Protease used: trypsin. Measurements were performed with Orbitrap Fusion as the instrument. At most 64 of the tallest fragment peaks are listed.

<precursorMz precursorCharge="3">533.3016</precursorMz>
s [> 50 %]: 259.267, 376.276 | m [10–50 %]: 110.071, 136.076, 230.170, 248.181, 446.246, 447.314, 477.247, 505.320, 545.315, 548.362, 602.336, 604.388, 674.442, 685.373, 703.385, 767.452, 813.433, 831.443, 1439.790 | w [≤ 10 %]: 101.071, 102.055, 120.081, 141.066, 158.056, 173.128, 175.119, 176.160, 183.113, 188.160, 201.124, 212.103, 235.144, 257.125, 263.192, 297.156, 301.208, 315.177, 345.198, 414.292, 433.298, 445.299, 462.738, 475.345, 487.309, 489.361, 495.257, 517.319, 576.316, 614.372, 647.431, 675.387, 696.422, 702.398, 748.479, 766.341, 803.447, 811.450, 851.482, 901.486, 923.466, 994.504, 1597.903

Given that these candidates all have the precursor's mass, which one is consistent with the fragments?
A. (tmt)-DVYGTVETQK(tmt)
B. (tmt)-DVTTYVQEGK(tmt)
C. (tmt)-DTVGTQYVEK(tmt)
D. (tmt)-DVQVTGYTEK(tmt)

Answer: C

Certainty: high, 99%
Peak assignments:
101.07 immonium Q
102.06 immonium E
136.08 immonium Y
173.13 internal TV-CO
183.11 internal TV-H2O
201.12 internal TV
230.17 intact tag
345.20 b1+
376.28 y1+
446.25 b2+
487.31 y2-H2O+
505.32 y2+
517.32 a3+
545.32 b3+
602.34 b4+
604.39 y3+
675.39 a5+
685.37 b5-H2O+
703.39 b5+
767.45 y4+
803.45 a6+
813.43 b6-H2O+
831.44 b6+
994.50 b7+